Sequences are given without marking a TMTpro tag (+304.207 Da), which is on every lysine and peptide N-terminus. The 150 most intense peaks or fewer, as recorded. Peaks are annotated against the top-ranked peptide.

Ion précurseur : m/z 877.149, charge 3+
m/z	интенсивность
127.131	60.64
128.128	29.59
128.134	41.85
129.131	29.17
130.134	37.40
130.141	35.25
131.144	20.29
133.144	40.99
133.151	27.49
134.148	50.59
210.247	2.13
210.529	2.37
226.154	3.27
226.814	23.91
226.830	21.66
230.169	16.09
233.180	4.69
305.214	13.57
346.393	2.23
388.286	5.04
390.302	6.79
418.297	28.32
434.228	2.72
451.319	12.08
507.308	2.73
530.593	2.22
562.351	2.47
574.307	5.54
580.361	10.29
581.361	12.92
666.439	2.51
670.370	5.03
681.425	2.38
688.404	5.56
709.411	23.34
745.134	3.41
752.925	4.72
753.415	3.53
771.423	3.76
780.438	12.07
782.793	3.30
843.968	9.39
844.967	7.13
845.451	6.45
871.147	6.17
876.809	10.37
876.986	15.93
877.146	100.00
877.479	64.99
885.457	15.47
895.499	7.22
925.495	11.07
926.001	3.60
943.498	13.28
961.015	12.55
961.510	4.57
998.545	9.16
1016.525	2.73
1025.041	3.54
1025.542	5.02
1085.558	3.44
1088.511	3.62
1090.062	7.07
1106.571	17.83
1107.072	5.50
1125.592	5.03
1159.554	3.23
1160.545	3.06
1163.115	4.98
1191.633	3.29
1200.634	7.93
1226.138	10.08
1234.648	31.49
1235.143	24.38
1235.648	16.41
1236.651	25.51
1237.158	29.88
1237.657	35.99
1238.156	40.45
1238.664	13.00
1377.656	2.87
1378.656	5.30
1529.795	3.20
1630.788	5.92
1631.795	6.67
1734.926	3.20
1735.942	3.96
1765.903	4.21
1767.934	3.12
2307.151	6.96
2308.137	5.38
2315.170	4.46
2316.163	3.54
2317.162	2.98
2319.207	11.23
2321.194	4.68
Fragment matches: {"451.319": "y1 +K", "580.361": "y2 +E", "780.438": "y4 +AE", "943.498": "y5 +Y", "688.404": "y6^2 +K", "752.925": "y7^2 +E", "1734.926": "y9 +TE", "1025.041": "y11^2 +QW", "1106.571": "y12^2 +Y", "418.297": "b1 +L", "581.361": "b2 +Y", "709.411": "b3 +Q", "895.499": "b4 +W", "1125.592": "b6 +TE", "843.968": "b8^2 +EK", "925.495": "b9^2 +Y", "961.015": "b10^2 +A", "1025.542": "b11^2 +E", "1090.062": "b12^2 +E", "562.351": "y2-18", "1016.525": "b11-18^2", "390.302": "a1", "681.425": "a3", "871.147": "parent-18^3", "877.146": "parent^3", "305.214": "whole tag", "127.131": "reporter ion", "128.128": "reporter ion", "128.134": "reporter ion", "129.131": "reporter ion", "130.134": "reporter ion", "130.141": "reporter ion", "131.144": "reporter ion", "133.144": "reporter ion", "133.151": "reporter ion", "134.148": "reporter ion", "877.479": "parent^3 13C", "926.001": "b9^2 13C", "961.510": "b10^2 13C", "1107.072": "y12^2 13C", "1735.942": "y9 13C"}
Candidate: LYQWTEEKYAEEK (confidence 99%)
Theoretical neutral mass: 2628.4257 Da
Intensity explained: 61%
Cleavages seen: 11 of 12
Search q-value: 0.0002
Protein: Lipoprotein (Bd3129, Q6MIM5)
Position in protein: 78-90
Protein's organism: Bdellovibrio bacteriovorus
Order taken from the database: T5-E6

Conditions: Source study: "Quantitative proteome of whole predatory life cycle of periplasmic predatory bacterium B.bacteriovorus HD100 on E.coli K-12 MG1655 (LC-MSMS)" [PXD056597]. Species of origin: Bdellovibrio bacteriovorus HD100. Cleaved with trypsin. Data acquired on Orbitrap Fusion Lumos.